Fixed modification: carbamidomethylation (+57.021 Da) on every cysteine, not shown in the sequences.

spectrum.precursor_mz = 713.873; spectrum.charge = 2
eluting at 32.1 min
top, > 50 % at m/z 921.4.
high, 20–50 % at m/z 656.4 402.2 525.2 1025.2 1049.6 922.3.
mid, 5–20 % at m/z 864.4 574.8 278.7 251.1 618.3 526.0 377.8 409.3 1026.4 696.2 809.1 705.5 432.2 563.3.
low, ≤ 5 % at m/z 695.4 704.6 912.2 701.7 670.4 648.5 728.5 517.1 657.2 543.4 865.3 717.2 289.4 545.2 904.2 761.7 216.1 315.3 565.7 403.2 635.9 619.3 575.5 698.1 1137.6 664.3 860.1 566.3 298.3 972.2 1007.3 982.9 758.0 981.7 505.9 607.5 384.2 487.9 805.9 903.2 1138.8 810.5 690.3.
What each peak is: y4 = 402.2, y6 = 618.3, y8 = 864.4, y9 = 921.4, y10 = 1049.6, y10(2+) = 525.2, y11(2+) = 574.8, y12(2+) = 656.4, b5 = 563.3, b5-H2O = 545.2, a2 = 251.1, y4 M+1 = 403.2, y6 M+1 = 619.3, y8 M+1 = 865.3, y9 M+1 = 922.3
Potential peptides:
  DYVKGFVTDIGGR (99%)
Mods: none
Matched intensity: 61%
Backbone bonds with an ion: 7 of 12
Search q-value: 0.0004
Organism: Trichococcus patagoniensis
Precursor neutral mass: 1425.731 Da
Order not fixed by the main ion series: F6-V7, T8-D9, I10-R13

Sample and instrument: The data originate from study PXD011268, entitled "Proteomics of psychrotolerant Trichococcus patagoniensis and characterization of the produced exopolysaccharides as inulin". Sample source (organism): Trichococcus patagoniensis. The sample: strain: DSM 18806T; material: cells; treatment: growth at 30 °C; extract: French press lysate, in-gel tryptic digest; fraction: gel slice b. Digestion: trypsin. Acquisition: CID on LTQ Orbitrap. The fragment scans are low resolution (about ±0.5 m/z).